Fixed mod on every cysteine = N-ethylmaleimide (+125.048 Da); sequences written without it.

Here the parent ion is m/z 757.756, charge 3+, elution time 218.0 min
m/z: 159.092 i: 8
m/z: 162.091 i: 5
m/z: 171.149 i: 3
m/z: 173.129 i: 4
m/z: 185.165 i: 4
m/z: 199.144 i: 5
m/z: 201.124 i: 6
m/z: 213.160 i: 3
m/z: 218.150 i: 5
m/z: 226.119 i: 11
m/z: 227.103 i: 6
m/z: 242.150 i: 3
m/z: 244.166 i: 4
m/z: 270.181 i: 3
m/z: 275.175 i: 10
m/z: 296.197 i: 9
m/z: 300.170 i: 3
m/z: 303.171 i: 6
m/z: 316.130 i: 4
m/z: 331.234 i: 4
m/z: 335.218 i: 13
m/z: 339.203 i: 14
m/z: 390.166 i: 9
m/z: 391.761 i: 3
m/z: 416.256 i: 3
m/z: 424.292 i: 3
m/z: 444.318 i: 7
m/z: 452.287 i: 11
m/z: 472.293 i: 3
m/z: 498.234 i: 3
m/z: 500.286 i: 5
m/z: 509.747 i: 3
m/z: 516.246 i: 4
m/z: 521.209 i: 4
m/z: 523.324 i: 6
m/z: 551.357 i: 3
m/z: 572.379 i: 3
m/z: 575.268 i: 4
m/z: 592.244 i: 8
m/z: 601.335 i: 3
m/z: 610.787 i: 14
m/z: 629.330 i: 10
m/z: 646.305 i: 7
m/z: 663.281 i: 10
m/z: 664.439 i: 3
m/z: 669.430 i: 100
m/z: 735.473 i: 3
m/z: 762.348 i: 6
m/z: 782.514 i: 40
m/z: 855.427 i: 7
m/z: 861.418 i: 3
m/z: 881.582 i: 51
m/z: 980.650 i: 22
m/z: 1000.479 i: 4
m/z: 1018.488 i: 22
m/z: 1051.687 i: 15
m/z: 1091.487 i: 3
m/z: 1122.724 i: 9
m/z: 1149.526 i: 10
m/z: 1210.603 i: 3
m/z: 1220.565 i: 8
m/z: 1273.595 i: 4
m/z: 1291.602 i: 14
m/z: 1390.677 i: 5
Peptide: LSLWEPEYMAAVVLPQLLAK
Estimated probability: 99%
Could also be: none
Modified residues: none
Calculated monoisotopic mass: 2270.2385 Da
Explained intensity: 85%
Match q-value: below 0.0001
From protein: Tubulin-specific chaperone D (Tbcd, Q9VQ78)
Measured neutral mass: 2270.246 Da
Marked peaks: 159.092 immonium W | 171.149 internal VV-CO | 173.129 a2 | 185.165 internal VL-CO | 199.144 internal VV | 201.124 b2 | 213.160 internal VL | 218.150 y2 | 226.119 internal PQ | 227.103 internal EP | 242.150 internal QL | 270.181 internal AVV | 296.197 b3-H2O | 300.170 internal LW | 316.130 internal WE | 331.234 y3 | 335.218 y6^2 | 339.203 internal LPQ | 390.166 internal PEY | 391.761 y7^2 | 444.318 y4 | 452.287 internal LPQL | 472.293 a4 | 500.286 b4 | 516.246 internal SLWE | 521.209 internal PEYM | 523.324 internal PQLLA | 572.379 y5 | 592.244 internal PEYMA | 601.335 a5 | 629.330 b5 | 663.281 internal PEYMAA | 669.430 y6 | 782.514 y7 | 855.427 b7 | 881.582 y8 | 980.650 y9 | 1000.479 b8-H2O | 1018.488 b8 | 1051.687 y10 | 1122.724 y11 | 1149.526 b9 | 1220.565 b10 | 1273.595 b11-H2O | 1291.602 b11 | 1390.677 b12

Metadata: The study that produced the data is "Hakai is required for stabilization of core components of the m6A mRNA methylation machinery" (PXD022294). The analysed material came from Drosophila melanogaster. The sample: strain: S2R+; material: cells; genotype: control knockdown (lacZ dsRNA). Digestion of the proteins employed trypsin. Fragmentation by HCD; spectra measured on Q Exactive Plus.